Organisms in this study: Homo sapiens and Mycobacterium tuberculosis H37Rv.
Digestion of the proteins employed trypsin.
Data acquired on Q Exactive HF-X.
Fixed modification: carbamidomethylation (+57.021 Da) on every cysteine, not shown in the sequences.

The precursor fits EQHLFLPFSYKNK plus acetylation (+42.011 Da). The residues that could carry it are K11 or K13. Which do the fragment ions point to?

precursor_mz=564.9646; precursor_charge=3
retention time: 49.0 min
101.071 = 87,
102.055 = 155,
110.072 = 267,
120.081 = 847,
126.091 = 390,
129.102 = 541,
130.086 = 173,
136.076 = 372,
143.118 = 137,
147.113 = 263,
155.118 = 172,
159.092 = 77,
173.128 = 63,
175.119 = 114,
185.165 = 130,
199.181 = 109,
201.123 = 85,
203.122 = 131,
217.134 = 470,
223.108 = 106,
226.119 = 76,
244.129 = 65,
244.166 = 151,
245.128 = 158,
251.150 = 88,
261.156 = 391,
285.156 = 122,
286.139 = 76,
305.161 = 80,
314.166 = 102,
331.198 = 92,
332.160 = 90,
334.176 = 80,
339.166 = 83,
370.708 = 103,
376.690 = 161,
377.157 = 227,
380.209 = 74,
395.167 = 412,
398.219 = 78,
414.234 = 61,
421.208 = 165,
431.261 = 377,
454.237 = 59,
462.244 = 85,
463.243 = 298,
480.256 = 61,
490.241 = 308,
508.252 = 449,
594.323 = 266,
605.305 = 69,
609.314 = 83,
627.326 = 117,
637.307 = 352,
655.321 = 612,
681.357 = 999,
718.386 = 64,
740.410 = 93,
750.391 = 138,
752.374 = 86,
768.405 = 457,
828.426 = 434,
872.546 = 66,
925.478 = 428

The observation of y1 at 147.113 and y2 at 261.156 is consistent with K11 and inconsistent with K13. Site: K11. Peptide: EQHLFLPFSYK(ac)NK.

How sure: 0.90
Labelled peaks: 147.113: y1, 261.156: y2, 431.261: y3, 594.323: y4, 681.357: y5, 828.426: y6, 925.478: y7, 463.243: y7++, 718.386: y11++, 395.167: b3, 508.252: b4, 655.321: b5, 768.405: b6, 129.102: y1-H2O, 130.086: y1-NH3, 244.129: y2-NH3, 414.234: y3-NH3, 454.237: y7-H2O++, 377.157: b3-H2O, 490.241: b4-H2O, 637.307: b5-H2O, 750.391: b6-H2O, 102.055: a1, 480.256: a4, 627.326: a5, 740.410: a6, 217.134: internal-PF-CO, 245.128: internal-PF, 251.150: internal-HL, 285.156: internal-K(ac)N, 332.160: internal-PFS, 334.176: internal-YK(ac), 398.219: internal-HLF, 421.208: internal-SYK(ac), 101.071: Q immonium, 110.072: H immonium, 120.081: F immonium, 126.091: K(ac)-NH3 immonium, 136.076: Y immonium, 143.118: K(ac) immonium